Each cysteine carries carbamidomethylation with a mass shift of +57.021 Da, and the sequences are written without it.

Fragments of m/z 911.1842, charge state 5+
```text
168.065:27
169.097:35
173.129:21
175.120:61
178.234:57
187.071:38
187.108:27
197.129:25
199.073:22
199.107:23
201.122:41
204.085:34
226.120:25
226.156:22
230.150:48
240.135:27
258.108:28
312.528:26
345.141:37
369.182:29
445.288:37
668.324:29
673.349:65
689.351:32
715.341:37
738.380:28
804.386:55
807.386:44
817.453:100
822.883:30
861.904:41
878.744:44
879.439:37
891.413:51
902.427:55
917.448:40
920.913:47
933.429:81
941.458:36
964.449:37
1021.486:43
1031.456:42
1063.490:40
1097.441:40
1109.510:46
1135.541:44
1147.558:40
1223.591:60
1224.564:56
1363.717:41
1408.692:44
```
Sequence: no confident match

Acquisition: The sample originates from Mus musculus. Recorded for this sample: strain: C57; material: sensorimotor cortex homogenate; treatment: monomeric alpha-synuclein (control); time: 3 months post-injection; extract: phosphopeptide enrichment (PolyMAC). Cleaved with trypsin. Spectra were acquired by HCD fragmentation; the instrument was Orbitrap Fusion Lumos.